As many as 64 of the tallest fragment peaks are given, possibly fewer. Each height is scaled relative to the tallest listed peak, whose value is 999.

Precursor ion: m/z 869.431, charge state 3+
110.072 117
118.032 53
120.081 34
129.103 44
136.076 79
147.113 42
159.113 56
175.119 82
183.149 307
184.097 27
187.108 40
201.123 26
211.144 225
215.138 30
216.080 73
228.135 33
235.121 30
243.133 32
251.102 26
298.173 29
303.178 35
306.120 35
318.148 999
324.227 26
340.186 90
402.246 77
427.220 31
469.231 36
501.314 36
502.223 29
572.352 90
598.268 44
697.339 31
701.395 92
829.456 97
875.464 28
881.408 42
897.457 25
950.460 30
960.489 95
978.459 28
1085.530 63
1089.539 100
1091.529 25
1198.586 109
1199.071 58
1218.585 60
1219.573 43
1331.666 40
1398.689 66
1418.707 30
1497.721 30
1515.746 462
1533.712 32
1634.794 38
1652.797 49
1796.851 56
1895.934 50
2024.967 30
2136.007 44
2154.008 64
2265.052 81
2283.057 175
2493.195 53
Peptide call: LPLEEEVGSHPSLEEMQEAVVQR
Posterior probability: 99%
Modifications: none | Formula: C111H180N30O40S | Calculated monoisotopic mass: 2605.2694 Da | Backbone bonds with an ion: 21 of 22 | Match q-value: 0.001 | Order taken from the database: G8-S9
Peaks accounted for:
| m/z | ion |
|---|---|
| 110.072 | imm. H |
| 175.119 | y1 |
| 183.149 | a2 |
| 201.123 | internal SL |
| 211.144 | b2 |
| 215.138 | internal LE-CO |
| 228.135 | internal VQ |
| 235.121 | internal HP |
| 243.133 | internal LE |
| 303.178 | y2 |
| 324.227 | b3 |
| 340.186 | internal PLE |
| 402.246 | y3 |
| 427.220 | internal PSLE |
| 469.231 | internal PLEE |
| 501.314 | y4 |
| 572.352 | y5 |
| 598.268 | internal PLEEE |
| 697.339 | internal PLEEEV |
| 701.395 | y6 |
| 829.456 | y7 |
| 960.489 | y8 |
| 1089.539 | y9 |
| 1091.529 | b10 |
| 1198.586 | y21^2 |
| 1218.585 | y10 |
| 1331.666 | y11 |
| 1418.707 | y12 |
| 1497.721 | y13-H2O |
| 1515.746 | y13 |
| 1634.794 | y14-H2O |
| 1652.797 | y14 |
| 1796.851 | y16 |
| 1895.934 | y17 |
| 2024.967 | y18 |
| 2136.007 | y19-H2O |
| 2154.008 | y19 |
| 2265.052 | y20-H2O |
| 2283.057 | y20 |
| 2493.195 | y22 |

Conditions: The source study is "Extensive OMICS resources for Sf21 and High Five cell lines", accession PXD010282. Species listed for the study: Spodoptera frugiperda and Trichoplusia ni. Sample details: strain: Sf21; material: cells; extract: tryptic peptides, high pH reversed-phase prefractionated; method: MaxQuant Andromeda peak list, HCD FTMS. Proteins were proteolysed with trypsin. Fragments with a clear isotope pattern were recalculated as singly charged ions.